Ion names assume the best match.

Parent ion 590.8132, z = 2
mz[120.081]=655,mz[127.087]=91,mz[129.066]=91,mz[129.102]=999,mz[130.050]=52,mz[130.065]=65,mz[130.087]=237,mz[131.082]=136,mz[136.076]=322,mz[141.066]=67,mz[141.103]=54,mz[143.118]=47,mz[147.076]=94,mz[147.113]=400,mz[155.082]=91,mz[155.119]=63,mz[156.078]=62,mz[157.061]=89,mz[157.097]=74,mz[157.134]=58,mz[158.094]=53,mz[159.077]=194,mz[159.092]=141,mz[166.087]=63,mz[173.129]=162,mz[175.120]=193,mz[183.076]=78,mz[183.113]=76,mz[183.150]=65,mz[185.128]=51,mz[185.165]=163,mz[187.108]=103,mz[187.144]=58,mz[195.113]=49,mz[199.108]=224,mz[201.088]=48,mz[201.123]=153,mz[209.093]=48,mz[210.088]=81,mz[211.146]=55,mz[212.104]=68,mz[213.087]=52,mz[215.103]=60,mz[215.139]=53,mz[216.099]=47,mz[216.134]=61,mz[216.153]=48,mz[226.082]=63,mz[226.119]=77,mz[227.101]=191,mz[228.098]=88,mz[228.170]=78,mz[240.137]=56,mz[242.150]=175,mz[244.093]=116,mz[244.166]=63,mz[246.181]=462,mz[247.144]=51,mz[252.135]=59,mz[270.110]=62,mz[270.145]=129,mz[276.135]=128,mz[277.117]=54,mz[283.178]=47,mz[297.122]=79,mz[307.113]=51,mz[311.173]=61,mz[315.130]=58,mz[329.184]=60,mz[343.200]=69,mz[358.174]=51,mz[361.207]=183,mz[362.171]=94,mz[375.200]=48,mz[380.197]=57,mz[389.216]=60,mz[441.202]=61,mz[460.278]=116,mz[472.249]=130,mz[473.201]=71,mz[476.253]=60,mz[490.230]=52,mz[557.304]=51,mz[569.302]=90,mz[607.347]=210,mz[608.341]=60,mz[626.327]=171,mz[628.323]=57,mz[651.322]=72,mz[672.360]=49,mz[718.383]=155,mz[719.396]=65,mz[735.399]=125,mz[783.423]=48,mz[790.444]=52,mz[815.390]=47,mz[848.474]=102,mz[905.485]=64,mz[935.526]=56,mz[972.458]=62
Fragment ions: {"120.081": "immonium F", "129.102": "y1-H2O", "130.087": "y1-NH3", "131.082": "a2", "141.066": "b2-H2O", "147.113": "y1", "159.077": "b2", "228.098": "b3-H2O", "228.170": "y2-H2O", "246.181": "y2", "311.173": "internal SLQ-H2O", "315.130": "b4-H2O", "329.184": "internal SLQ", "343.200": "y3-H2O", "361.207": "y3", "362.171": "internal FVD", "375.200": "internal QFV", "389.216": "internal LQF", "460.278": "y4", "476.253": "internal SLQF", "490.230": "internal QFVD", "607.347": "y5", "718.383": "y6-NH3", "735.399": "y6", "935.526": "y8"}
Peptide matches:
* ASSSLQFVDVK (confidence 99%)
Modifications: none; Error: -1.4 ppm; Matched intensity: 43%; Cleavages seen: 8 of 10; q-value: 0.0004; Neutral mass: 1179.612 Da

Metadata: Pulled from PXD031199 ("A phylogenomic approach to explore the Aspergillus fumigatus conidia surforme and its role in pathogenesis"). The sample: material: conidial surface peptides (trypsin shaving); medium: potato dextrose agar. Proteolysis: trypsin. Spectra from Q Exactive HF.